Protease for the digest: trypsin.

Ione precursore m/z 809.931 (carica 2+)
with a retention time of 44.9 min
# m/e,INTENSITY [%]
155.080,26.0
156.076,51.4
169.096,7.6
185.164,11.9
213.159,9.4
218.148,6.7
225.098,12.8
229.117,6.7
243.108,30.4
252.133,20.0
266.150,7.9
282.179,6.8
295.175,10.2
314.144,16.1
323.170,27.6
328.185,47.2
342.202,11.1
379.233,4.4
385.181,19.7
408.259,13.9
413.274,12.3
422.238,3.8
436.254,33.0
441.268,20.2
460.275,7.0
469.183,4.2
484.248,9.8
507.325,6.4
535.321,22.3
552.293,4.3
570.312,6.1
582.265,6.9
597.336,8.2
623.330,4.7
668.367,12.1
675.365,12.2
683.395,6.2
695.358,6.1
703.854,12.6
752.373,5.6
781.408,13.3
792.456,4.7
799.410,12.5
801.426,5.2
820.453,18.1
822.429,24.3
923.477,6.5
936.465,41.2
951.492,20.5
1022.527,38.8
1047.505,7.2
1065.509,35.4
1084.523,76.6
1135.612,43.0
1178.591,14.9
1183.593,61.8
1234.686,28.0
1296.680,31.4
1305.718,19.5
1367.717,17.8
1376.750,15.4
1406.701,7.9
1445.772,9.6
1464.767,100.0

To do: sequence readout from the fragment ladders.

The 2+ precursor ion, m/z 809.931, has neutral mass 1617.847 Da.

y ions: C-terminus first, starting mass water plus a proton (19.018):
y1 156.076: +137.058 = H
y2 243.108: +87.032 = S
y3 314.144: +71.036 = A
y4 385.181: +71.037 = A
y5 484.248: +99.067 = V
y6 597.336: +113.088 = L/I
y7 668.367: +71.031 = A
y8 799.410: +131.043 = M
y9 936.465: +137.055 = H
y10 1065.509: +129.044 = E
y11 1178.591: +113.082 = L/I
y13 1406.701: +228.110 = a gap (could be D + L/I, or E + V, or M + P, in either order)
Difference between MH+ and the last y ion: 212.15 = a gap (could be L/I + V, in either order)

b ions, from the N-terminus, starting at a proton (1.007):
b2 213.159: +212.152 = a gap (could be L/I + V, in either order)
b3 328.185: +115.026 = D
b4 441.268: +113.083 = L/I
b6 683.395: +242.127 = a gap (could be E + L/I, or K + N, in either order)
b7 820.453: +137.058 = H
b8 951.492: +131.039 = M
b9 1022.527: +71.035 = A
b10 1135.612: +113.085 = L/I
b11 1234.686: +99.074 = V
b12 1305.718: +71.032 = A
b13 1376.750: +71.032 = A
Subtracting water and the last b ion from MH+: 224.09 = a gap (could be H + S, in either order)

So far the sequence reads <gap 212.152>DLLEHMALVAASH, with masses in place of the unread parts. Read L as L or I.

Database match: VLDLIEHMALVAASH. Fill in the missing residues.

The gap of 212.152 is VL, calculated 212.152.
The peptide's calculated mass is 1617.855 Da.

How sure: 99%
Annotation:
156.08,y_1
185.16,a_2
213.16,b_2
225.10,y_2-H2O
229.12,internal LD
243.11,y_2
314.14,y_3
328.19,b_3
342.20,internal LDL
385.18,y_4
413.27,a_4
441.27,b_4
469.18,internal EHMA
484.25,y_5
597.34,y_6
668.37,y_7
683.40,b_6
703.85,y_13 2+
792.46,a_7
799.41,y_8
820.45,b_7
936.47,y_9
951.49,b_8
1022.53,b_9
1047.51,y_10-H2O
1065.51,y_10
1135.61,b_10
1178.59,y_11
1234.69,b_11
1305.72,b_12
1376.75,b_13
1406.70,y_13
1445.77,b_14-H2O